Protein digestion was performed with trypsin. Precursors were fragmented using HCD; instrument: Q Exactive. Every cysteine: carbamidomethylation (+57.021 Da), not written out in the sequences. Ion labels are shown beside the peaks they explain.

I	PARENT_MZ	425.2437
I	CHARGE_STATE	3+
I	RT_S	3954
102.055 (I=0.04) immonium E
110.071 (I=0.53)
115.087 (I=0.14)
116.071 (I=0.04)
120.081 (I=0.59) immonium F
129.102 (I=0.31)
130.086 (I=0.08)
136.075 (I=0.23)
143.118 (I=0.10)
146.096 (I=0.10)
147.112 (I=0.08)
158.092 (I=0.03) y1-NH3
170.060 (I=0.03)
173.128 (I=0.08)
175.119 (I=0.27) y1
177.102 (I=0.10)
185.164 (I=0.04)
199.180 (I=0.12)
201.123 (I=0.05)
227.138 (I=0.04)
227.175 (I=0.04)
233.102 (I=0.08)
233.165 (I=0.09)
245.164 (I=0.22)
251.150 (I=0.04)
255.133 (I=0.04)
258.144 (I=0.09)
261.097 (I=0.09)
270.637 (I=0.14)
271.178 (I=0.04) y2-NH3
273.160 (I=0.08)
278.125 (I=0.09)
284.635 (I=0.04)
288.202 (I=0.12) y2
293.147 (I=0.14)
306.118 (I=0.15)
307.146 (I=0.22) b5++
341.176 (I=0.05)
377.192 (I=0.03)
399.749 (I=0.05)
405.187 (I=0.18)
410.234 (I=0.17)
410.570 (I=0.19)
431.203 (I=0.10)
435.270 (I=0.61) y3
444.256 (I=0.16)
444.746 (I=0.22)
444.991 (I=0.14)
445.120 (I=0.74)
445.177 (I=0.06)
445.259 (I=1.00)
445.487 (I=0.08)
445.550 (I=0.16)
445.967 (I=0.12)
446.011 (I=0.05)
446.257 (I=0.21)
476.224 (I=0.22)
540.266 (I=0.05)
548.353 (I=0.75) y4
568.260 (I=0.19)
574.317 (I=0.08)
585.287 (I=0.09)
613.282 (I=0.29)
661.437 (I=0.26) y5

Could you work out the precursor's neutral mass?
Take the m/z, subtract 1.00728, multiply what remains by 3, and you get 1272.709 Da.

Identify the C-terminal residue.
Arginine (R).

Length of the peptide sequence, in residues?
10 residues in total.

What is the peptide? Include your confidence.
TRPEEIIFLR (confidence 0.90)